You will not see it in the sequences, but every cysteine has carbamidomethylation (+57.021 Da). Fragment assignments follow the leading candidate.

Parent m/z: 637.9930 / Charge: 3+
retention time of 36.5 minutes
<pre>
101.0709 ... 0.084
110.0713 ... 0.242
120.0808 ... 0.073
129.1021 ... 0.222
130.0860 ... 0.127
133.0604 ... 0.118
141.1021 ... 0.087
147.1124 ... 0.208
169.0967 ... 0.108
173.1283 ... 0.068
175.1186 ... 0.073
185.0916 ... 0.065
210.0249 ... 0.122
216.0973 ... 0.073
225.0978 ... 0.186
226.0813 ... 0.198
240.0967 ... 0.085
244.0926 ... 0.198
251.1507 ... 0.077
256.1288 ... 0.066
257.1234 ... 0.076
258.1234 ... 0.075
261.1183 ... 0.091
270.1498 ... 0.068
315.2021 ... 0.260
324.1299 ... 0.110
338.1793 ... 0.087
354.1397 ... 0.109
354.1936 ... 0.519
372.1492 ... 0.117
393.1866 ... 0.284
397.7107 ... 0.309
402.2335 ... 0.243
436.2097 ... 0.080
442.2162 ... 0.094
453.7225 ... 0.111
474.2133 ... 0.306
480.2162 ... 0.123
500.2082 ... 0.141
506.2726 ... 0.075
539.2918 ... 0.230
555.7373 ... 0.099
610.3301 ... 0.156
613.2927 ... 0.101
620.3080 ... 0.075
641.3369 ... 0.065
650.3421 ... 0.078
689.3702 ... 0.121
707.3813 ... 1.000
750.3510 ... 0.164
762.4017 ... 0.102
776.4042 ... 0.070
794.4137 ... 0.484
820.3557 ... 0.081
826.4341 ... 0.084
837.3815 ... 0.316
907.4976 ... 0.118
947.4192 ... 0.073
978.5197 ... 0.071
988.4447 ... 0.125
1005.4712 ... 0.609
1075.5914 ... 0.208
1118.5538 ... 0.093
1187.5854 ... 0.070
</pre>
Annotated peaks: imm Q (101.07), imm H (110.07), y1-H2O (129.10), y1-NH3 (130.09), int. PA-CO (141.10), y1 (147.11), int. PA (169.10), int. SP (185.09), a2 (216.10), int. HS (225.10), b2-H2O (226.08), b2 (244.09), int. LH (251.15), int. SPA (256.13), int. QQ (257.12), y5++ (270.15), y3 (315.20), int. LHS (338.18), b3-H2O (354.14), y7++ (354.19), b3 (372.15), int. HSPA (393.19), y8++ (397.71), y4 (402.23), b4 (500.21), y5 (539.29), y6 (610.33), b5 (613.29), y13-H2O++ (641.34), y13++ (650.34), y7-H2O (689.37), y7 (707.38), b6 (750.35), y15-NH3++ (762.40), y8-H2O (776.40), y8 (794.41), b7-NH3 (820.36), y16-NH3++ (826.43), b7 (837.38), y9 (907.50), b9-NH3 (988.44), b9 (1005.47), y11 (1075.59), b10 (1118.55), b11-H2O (1187.59)
First choice: (fo)-SQQQLHSPALSPAHSPAK
Confidence: 85%
Other candidates: S(fo)QQQLHSPALSPAHSPAK (confidence 5%)
These differ only in where the modification sits.
PTMs: formylation on the N-terminus; Elemental formula: C82H130N26O27; Theoretical neutral mass: 1910.9599 Da; Precursor error: -1.4 ppm; Share of listed intensity explained: 81%; Backbone bonds with an ion: 14 of 17; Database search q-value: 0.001; Precursor neutral mass: 1910.957 Da; Order not fixed by the main ion series: S1-Q2, P8-A9, P16-A17

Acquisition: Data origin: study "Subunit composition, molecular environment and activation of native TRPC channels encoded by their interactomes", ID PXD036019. Organisms in this study: Mus musculus and Rattus norvegicus. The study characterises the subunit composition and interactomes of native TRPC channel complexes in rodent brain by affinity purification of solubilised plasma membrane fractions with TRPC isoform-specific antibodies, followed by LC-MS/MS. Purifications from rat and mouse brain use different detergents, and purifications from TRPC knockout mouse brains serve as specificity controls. Sample details: material: brain plasma membrane-enriched fraction; genotype: TRPC1 knockout; treatment: affinity purification with anti-TRPC1 antibodies (1A+1B); extract: solubilised in ComplexioLyte CL-91. Protease for the digest: trypsin.